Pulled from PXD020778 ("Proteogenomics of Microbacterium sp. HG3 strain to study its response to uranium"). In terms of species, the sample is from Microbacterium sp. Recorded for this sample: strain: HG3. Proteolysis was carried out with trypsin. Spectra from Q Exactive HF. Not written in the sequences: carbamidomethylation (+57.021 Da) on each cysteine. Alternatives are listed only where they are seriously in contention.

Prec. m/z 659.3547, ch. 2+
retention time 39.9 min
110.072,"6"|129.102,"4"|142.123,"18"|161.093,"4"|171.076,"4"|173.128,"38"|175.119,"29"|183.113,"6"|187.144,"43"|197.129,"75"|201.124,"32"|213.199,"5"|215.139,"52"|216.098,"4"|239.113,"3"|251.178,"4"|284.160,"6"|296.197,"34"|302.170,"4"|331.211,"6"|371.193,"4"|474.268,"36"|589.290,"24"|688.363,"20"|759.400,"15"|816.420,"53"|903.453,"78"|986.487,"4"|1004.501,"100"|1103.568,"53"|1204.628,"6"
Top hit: ITVTSGAVDAVER
Reliability: confident, 99%
Chemical formula: C55H96N16O21 | Calculated monoisotopic mass: 1316.6936 Da | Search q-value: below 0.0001 | Neutral mass: 1316.695 Da | Stretches of unproven order: A10-E12
Ion assignments:
int TV-CO	173.13
y1	175.12
int TV-H2O	183.11
a2	187.14
b2-H2O	197.13
int TV	201.12
b2	215.14
int SGA	216.10
int TVT-H2O	284.16
b3-H2O	296.20
int TVT	302.17
y4	474.27
y5	589.29
y6	688.36
y7	759.40
y8	816.42
y9	903.45
y10-H2O	986.49
y10	1004.50
y11	1103.57
y12	1204.63